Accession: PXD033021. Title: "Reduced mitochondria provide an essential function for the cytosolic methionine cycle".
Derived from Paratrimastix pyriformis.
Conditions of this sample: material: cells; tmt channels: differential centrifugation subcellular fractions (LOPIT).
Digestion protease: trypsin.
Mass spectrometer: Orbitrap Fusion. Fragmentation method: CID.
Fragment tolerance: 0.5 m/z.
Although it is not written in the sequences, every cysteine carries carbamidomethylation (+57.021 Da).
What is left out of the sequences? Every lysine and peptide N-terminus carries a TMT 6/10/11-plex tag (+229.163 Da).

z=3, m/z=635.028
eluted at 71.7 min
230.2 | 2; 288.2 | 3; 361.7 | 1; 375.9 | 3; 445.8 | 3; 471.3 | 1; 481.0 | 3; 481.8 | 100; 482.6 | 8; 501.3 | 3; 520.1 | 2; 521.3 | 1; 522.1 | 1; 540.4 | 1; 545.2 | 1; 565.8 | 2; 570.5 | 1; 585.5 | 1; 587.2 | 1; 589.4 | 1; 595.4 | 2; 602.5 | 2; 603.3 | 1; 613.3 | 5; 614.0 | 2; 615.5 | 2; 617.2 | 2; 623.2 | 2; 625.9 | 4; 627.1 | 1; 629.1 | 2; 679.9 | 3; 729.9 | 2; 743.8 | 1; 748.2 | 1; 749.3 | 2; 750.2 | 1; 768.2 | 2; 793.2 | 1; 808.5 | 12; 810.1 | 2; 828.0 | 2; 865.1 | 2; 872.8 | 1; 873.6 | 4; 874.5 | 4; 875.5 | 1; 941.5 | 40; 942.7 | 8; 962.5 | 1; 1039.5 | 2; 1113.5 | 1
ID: KYPDPAVEQEIR
Confidence: 99%
Cleavages seen: 5 of 11
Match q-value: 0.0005
Protein match: Serine/threonine-protein phosphatase (PAPYR_3750, A0ABQ8UTG4)
Residues: 1233-1244
Protein's organism: Paratrimastix pyriformis
Precursor neutral mass: 1902.062 Da
Order taken from the database: K1-Y2, P3-D4, P5-E8, Q9-E10
Peak annotations: 288.2 -> y2, 375.9 -> b2^2, 481.8 -> b4^2, 679.9 -> b8^2, 808.5 -> b10^2, 865.1 -> b11^2, 941.5 -> y8